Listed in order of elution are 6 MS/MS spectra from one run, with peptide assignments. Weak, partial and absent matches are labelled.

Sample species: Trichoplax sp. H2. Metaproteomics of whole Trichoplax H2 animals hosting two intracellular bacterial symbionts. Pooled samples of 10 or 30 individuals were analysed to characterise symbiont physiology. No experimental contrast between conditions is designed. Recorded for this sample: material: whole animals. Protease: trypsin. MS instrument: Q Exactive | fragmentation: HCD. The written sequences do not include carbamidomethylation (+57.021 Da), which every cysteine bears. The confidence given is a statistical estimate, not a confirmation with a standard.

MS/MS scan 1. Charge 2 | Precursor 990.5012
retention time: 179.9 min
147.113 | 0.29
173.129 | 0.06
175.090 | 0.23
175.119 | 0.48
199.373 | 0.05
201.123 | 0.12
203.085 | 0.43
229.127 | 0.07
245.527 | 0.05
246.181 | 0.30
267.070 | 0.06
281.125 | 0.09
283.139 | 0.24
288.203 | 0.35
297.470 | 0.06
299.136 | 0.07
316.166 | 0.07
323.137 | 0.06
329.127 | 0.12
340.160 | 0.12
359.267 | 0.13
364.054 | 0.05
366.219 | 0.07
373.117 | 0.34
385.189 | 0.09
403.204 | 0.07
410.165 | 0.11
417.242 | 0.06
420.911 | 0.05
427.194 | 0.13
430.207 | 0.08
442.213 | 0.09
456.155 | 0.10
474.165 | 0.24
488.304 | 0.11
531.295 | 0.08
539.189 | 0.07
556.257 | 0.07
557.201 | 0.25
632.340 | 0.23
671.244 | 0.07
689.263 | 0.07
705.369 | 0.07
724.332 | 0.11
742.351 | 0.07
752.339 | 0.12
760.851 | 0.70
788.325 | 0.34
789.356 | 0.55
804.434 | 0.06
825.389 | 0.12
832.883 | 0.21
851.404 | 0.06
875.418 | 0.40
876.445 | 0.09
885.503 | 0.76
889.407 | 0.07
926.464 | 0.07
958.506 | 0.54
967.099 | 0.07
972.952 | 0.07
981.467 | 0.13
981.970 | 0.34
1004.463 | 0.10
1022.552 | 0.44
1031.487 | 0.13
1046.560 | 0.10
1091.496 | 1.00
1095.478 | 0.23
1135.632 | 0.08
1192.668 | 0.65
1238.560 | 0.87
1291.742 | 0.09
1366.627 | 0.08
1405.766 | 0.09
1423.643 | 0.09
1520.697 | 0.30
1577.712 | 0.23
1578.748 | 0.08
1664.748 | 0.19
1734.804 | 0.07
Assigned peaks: {"885.50": "y8+", "1192.67": "y11+", "1022.55": "y9+", "981.97": "parent-NH3++", "373.12": "b4+", "788.33": "b8+", "246.18": "y2+", "147.11": "y1+", "557.20": "b6-H2O+", "474.17": "b5+", "1095.48": "b11+", "359.27": "y3+", "1031.49": "b11-CH4SO+", "410.17": "b5-CH4SO+", "488.30": "y4+", "456.16": "b5-H2O+", "1291.74": "y12+", "281.13": "int(PSN-H2O)", "1405.77": "y13+", "1135.63": "y10+", "1734.80": "b17+", "671.24": "b7-H2O+", "299.14": "int(PSN)", "689.26": "b7+", "804.43": "y15++"}
Candidate: AN(-17.03)GM(+15.99)TTNVGIHPSNVEIVK
P(correct): 70%
Alternatives: none

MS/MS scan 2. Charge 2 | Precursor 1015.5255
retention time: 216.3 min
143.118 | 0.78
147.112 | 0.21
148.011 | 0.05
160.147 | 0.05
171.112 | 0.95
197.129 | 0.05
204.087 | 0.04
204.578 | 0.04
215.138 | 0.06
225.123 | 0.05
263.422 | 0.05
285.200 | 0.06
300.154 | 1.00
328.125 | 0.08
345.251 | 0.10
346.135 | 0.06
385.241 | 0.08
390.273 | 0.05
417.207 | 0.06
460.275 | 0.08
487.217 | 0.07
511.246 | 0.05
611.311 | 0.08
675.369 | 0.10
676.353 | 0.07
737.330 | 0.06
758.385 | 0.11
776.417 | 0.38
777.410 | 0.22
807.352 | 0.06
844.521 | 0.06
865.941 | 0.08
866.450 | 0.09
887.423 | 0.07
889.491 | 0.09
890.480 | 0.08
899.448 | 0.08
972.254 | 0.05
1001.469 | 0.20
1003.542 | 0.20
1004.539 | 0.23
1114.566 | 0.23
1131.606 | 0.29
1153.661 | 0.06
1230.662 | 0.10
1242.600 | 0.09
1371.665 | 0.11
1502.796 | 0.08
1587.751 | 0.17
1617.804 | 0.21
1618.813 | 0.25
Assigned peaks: {"300.15": "b3+", "171.11": "b2+", "143.12": "a2+", "776.42": "y7+", "1131.61": "y10+", "1618.81": "y15+ 13C", "1114.57": "y10-NH3+", "1004.54": "y9+ 13C", "147.11": "y1+", "1617.80": "y15+", "1003.54": "y9+", "675.37": "y6+", "345.25": "y3+", "1230.66": "y11+", "866.45": "y16++ 13C", "889.49": "y8+", "1502.80": "y14+", "460.28": "y4+", "899.45": "b9+", "865.94": "y16++", "215.14": "int(LT)", "511.25": "b5-NH3+", "197.13": "int(LT-H2O)"}
Candidate: AVEIN(+0.98)GTNVQNLTTNDVVK
P(correct): 98%
Alternatives: none
Modified residues: deamidation on N5
Molecular formula: C85H144N24O33
Theoretical neutral mass: 2029.0328 Da
Bonds covered: 13 of 18

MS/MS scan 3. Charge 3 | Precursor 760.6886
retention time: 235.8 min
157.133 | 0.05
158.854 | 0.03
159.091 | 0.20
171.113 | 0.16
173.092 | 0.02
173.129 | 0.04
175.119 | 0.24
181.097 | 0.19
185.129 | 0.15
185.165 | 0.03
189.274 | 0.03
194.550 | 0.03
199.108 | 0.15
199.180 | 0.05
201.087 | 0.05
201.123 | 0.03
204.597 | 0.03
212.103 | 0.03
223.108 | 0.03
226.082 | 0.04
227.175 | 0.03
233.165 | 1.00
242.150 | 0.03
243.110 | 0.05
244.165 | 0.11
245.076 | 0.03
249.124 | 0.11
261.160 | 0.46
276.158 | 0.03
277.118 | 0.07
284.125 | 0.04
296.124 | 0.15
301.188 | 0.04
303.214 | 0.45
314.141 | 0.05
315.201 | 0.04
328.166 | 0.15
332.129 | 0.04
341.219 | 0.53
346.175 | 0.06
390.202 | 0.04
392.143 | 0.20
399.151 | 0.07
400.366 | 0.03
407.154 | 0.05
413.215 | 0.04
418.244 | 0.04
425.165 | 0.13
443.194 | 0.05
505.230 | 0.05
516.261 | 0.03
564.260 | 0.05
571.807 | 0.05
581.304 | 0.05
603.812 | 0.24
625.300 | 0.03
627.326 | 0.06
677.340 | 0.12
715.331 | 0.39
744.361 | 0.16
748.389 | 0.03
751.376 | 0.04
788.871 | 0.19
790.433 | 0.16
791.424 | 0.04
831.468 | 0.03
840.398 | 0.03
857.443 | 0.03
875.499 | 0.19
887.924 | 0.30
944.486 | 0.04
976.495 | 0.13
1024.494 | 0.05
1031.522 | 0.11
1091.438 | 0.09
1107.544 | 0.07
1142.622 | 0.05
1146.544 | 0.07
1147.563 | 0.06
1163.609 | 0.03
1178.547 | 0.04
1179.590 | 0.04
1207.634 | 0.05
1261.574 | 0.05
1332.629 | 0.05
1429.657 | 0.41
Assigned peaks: {"233.17": "a2+", "261.16": "b2+", "303.21": "y2+", "1429.66": "y12+", "715.33": "y12++", "887.92": "y15++", "175.12": "y1+", "392.14": "int(FED)", "181.10": "int(PT-H2O)", "788.87": "y13++", "171.11": "int(PT-CO)", "744.36": "y5+", "328.17": "int(PTF-H2O)", "199.11": "int(PT)", "249.12": "int(TF)", "1031.52": "y8+", "1146.54": "y9+", "399.15": "int(PAN(+0.98)D)", "277.12": "int(FE)", "346.18": "int(PTF)", "505.23": "b4+", "581.30": "y4+", "1261.57": "y10+", "284.13": "int(PAN(+0.98))", "390.20": "b3+", "173.13": "int(SL-CO)", "418.24": "y3+", "944.49": "y7+", "857.44": "y6+", "245.08": "int(ED)", "516.26": "y8++", "201.12": "int(SL)"}
Candidate: LFEDPTFPAN(+0.98)DSSLYYDKR at M+1
P(correct): 90%
Alternatives: none
Modified residues: deamidation on N10
Molecular formula: C104H147N23O35
Theoretical neutral mass: 2278.0430 Da
Bonds covered: 15 of 18

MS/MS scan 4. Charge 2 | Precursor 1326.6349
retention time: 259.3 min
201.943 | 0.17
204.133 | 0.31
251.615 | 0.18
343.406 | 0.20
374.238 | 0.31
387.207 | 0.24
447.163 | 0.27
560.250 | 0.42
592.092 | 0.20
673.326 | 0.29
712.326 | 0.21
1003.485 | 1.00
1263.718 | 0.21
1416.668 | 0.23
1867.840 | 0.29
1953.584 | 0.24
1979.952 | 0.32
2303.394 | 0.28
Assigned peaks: {"1003.49": "y10+", "560.25": "b5+", "1979.95": "y19+", "204.13": "y2+", "374.24": "y4+", "673.33": "b6+", "447.16": "b4+", "387.21": "int(CLI)", "1416.67": "y14+"}
Candidate: TGQCLIIGTYEN(+0.98)GIQPGECSVAVGK
P(correct): 85%
Alternatives: TGQCLIIGTYENGIQ(+0.98)PGECSVAVGK 5%
Modified residues: deamidation on N12
Molecular formula: C112H182N30O40S2
Theoretical neutral mass: 2651.2571 Da
Bonds covered: 7 of 24

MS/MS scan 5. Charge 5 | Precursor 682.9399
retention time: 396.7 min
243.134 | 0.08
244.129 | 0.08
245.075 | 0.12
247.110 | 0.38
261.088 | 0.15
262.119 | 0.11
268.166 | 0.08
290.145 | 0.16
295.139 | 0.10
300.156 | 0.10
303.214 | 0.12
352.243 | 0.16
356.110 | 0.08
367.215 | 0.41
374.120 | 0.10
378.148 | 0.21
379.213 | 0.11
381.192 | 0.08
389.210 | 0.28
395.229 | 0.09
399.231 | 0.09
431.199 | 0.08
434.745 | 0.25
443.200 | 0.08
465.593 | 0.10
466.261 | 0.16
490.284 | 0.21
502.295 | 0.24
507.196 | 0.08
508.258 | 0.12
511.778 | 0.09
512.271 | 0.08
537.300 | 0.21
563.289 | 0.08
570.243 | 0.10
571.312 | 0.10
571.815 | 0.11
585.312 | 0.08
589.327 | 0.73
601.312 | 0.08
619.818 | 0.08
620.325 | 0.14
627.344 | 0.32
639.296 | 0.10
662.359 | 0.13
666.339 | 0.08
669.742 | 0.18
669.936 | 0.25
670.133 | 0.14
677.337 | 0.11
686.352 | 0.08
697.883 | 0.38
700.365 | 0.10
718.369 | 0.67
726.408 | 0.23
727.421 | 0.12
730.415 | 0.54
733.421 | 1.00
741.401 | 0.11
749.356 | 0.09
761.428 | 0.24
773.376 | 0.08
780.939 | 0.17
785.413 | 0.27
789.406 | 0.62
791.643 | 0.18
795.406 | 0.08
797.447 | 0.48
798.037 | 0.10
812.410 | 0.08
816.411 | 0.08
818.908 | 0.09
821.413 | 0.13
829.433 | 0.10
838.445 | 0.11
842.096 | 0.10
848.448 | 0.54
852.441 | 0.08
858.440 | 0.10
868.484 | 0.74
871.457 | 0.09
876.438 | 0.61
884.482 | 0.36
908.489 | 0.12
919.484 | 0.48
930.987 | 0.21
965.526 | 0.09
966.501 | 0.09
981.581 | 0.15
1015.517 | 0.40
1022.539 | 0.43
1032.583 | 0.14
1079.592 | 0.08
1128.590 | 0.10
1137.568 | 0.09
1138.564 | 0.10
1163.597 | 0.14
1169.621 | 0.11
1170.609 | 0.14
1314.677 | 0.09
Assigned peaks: {"868.48": "y8+", "797.45": "y7+", "697.88": "y14++", "247.11": "b2+", "627.34": "y5+", "434.75": "y8++", "726.41": "y6+", "490.28": "y4+", "378.15": "b3+", "981.58": "y9+", "821.41": "y16++", "741.40": "y15++", "639.30": "b12-H2O++", "465.59": "y14+++", "300.16": "int(EIG)", "399.23": "y7++", "395.23": "y11+++", "443.20": "b8++", "812.41": "y16-H2O++", "507.20": "b4+"}
Candidate: M(+15.99)VMEIGAHPAELKDEVCSPGGTTIAAVHTLEK at M+3
P(correct): 70%
Alternatives: MVM(+15.99)EIGAHPAELKDEVCSPGGTTIAAVHTLEK at M+3 20%
The peaks do not settle the modification site.

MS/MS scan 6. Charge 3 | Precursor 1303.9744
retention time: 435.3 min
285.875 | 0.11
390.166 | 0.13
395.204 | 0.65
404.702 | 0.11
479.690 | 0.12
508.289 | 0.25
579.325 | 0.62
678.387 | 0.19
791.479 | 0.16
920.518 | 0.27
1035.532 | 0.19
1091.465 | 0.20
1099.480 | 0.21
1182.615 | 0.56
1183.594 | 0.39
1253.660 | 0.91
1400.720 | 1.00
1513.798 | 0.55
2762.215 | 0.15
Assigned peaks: {"1400.72": "y12+", "1253.66": "y11+", "395.20": "y3+", "579.33": "y5+", "1182.62": "y10+", "1513.80": "y13+", "920.52": "y8+", "508.29": "y4+", "1035.53": "y9+", "678.39": "y6+", "791.48": "y7+", "390.17": "int(PEY)"}
Candidate: VVPEYCGSLDEKDVLDNAYEVIFAFDEIVALGYR at M+1
P(correct): 85%
Alternatives: none
Modified residues: only the fixed ones
Molecular formula: C178H266N40O57S
Theoretical neutral mass: 3907.8866 Da
Bonds covered: 11 of 33